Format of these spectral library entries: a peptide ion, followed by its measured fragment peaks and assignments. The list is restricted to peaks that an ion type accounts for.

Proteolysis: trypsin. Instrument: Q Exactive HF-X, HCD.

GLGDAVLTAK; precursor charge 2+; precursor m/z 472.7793
129.104	9	y1-H2O
143.120	100	a2
147.114	10	y1
171.115	55	b2
218.153	9	y2
228.137	7	b3
284.199	7	internal-AVL
319.202	13	y3
343.167	7	b4
432.285	16	y4
463.778	7	precursor-H2O²⁺
464.272	5	precursor-NH3²⁺
531.359	6	y5
602.396	12	y6
717.426	6	y7
774.445	49	y8
Confidence: 99%

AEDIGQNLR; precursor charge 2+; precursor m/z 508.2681
101.073	4	imm Q
102.057	16	imm E
158.094	3	y1-NH3
173.094	57	a2
175.121	19	y1
201.090	44	b2
201.125	23	internal-DI-CO
227.069	3	internal-ED-H2O
229.121	3	internal-DI
245.079	7	internal-ED
288.207	4	y2
316.118	56	b3
385.224	3	y3-NH3
402.253	9	y3
530.313	10	y4
570.311	5	y5-NH3
587.333	100	y5
700.418	30	y6
798.417	4	y7-NH3
815.447	72	y7
926.472	3	y8-H2O
Confidence: 99%

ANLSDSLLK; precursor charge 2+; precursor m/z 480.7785
129.104	10	y1-H2O
130.088	11	y1-NH3
147.115	21	y1
158.094	11	a2
169.063	39	b2-NH3
186.090	100	b2
242.190	4	y2-H2O
260.200	24	y2
271.180	5	a3
272.092	4	internal-SDS-H2O
282.148	4	b3-NH3
290.102	5	internal-SDS
298.144	11	internal-LSD-H2O
299.176	6	b3
315.171	12	internal-NLS
316.153	9	internal-LSD
369.181	9	b4-NH3
373.286	4	y3
403.188	15	internal-LSDS
460.320	24	y4
575.348	42	y5
662.381	92	y6
757.452	3	y7-H2O
775.466	62	y7
872.489	12	y8-NH3
889.513	6	y8
Confidence: 99%

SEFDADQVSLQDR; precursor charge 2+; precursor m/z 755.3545
120.083	51	imm F
175.121	26	y1
189.089	44	a2
216.102	7	internal-DQ-CO
217.085	100	b2
235.113	7	internal-FD-CO
244.096	9	internal-DQ
263.106	30	internal-FD
290.150	12	y2
334.143	12	internal-FDA
364.152	10	b3
418.211	20	y3
461.177	7	b4-H2O
479.183	18	b4
516.270	7	y9²⁺
531.297	16	y4
532.212	9	b5-H2O
550.222	9	b5
618.329	76	y5
717.398	69	y6
845.458	31	y7
943.453	8	y8-NH3
960.486	98	y8
1031.525	47	y9
1146.553	43	y10
1293.622	18	y11
Confidence: 99%